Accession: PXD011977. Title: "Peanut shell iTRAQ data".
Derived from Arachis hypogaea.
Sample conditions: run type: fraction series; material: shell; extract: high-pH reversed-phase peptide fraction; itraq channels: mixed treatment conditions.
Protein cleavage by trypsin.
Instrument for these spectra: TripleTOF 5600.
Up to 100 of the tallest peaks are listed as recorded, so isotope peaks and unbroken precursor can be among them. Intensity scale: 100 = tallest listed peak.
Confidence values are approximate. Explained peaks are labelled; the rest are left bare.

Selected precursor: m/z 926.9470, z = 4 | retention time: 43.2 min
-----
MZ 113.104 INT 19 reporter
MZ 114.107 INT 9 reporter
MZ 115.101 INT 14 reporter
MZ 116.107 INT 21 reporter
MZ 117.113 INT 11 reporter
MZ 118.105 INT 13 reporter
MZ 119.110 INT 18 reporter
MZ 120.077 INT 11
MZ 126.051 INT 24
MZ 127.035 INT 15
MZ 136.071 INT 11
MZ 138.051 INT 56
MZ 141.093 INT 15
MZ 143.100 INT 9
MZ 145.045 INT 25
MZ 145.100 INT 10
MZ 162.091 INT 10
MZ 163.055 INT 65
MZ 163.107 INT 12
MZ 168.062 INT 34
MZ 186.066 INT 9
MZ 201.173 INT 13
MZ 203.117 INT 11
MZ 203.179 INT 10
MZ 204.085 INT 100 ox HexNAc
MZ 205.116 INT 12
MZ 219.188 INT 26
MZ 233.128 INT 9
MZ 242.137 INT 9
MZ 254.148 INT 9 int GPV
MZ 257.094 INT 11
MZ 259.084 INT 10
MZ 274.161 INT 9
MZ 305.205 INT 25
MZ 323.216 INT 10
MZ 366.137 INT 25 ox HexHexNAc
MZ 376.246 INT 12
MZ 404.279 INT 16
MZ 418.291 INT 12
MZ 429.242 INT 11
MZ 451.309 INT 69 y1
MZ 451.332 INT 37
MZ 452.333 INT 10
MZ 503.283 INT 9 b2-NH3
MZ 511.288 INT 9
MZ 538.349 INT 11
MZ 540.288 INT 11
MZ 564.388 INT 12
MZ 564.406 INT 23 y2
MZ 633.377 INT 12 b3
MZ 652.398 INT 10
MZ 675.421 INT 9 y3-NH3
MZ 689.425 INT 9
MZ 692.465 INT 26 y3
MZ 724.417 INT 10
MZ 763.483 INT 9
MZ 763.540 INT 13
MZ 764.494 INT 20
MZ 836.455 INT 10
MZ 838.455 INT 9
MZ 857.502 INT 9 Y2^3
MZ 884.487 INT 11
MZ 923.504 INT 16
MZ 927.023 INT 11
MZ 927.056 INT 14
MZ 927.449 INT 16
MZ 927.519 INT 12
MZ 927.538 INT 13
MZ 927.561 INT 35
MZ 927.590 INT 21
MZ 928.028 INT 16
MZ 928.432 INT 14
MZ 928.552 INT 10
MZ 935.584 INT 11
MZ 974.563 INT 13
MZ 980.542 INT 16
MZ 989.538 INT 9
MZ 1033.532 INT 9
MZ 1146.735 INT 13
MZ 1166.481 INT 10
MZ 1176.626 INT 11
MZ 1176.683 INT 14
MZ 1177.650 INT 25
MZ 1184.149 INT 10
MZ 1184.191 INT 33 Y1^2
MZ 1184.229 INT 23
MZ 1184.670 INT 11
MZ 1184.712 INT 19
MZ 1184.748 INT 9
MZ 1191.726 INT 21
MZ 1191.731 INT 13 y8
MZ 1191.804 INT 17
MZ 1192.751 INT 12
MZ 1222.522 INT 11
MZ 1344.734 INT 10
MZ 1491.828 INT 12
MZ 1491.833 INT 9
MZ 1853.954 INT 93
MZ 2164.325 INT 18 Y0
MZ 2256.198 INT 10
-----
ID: [+304.2054]-TNISGPVPAFLAQLK[+304.2054] carrying about 1540 Da of N-glycan of unsettled composition
Confidence: strong